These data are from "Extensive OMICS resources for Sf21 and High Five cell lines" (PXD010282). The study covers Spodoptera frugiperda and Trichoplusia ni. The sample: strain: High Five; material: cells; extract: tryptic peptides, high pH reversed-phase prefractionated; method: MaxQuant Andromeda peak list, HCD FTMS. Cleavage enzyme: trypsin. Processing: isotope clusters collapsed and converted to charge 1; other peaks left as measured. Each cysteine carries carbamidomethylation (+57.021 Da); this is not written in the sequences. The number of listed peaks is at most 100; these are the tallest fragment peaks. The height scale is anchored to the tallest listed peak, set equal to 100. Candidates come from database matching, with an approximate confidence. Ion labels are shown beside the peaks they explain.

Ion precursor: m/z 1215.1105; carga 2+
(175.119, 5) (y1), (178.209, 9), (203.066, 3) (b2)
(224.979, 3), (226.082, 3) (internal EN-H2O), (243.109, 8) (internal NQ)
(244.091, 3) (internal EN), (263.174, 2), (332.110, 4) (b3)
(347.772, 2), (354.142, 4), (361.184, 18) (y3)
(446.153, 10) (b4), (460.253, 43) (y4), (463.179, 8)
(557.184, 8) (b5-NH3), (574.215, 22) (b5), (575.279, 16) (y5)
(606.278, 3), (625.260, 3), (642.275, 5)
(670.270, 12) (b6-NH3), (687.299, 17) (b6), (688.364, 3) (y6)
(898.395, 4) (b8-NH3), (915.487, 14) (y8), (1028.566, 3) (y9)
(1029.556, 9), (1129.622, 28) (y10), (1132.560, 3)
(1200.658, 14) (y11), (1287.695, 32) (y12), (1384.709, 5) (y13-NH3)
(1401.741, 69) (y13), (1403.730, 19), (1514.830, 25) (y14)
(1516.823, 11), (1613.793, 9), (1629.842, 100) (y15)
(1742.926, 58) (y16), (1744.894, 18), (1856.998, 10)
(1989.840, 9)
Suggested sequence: SDENQIIDINSATLNLIDVGER
Posterior probability: 99%
Precursor mass error: -0.7 ppm
Explained intensity: 81%
Backbone bonds with an ion: 18 of 21
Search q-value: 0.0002
Taxon: Trichoplusia ni
Order not fixed by the main ion series: S1-D2, N15-L16, G20-E21